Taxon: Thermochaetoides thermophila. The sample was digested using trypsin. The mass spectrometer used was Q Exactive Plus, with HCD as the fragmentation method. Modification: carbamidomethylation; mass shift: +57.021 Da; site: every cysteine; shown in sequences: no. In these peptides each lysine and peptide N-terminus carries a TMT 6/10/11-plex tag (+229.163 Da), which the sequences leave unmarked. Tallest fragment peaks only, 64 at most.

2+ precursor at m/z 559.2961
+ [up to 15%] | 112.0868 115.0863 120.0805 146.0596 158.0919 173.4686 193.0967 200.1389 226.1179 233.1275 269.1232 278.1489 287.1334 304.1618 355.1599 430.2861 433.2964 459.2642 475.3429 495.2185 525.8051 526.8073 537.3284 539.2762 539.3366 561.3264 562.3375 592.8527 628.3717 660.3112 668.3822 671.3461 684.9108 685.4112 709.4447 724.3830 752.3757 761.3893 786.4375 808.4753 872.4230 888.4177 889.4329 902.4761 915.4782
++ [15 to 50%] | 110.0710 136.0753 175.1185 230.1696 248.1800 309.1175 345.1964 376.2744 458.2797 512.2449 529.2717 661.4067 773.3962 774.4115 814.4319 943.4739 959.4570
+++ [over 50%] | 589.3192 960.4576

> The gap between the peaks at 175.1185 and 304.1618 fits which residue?
The observed gap, 129.0433, agrees with the residue mass of glutamate (E), 129.0426.

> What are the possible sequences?
DLMPQER, probability 98%

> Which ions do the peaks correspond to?
ion	m/z
y1	175.12
y2	304.16
y4	529.27
y5	660.31
y6	773.40
b1	345.20
b2	458.28
b3	589.32
b5	814.43
b6	943.47
y1-NH3	158.09
y2-NH3	287.13
y4-NH3	512.24
a2	430.29
a3	561.33
a5	786.44
a6	915.48
PQE internal	355.16
Imm-R-NH3	112.09
intact tag	230.17

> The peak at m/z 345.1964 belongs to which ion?
m/z 345.1964 is identified as b1, representing the first residue (D), charge 1+.

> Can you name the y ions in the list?
y1, y2, y4, y5 and y6.

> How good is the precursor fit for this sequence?
With a calculated m/z of 559.2973, the error comes to -2.1 ppm.

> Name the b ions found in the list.
b1, b2, b3, b5 and b6.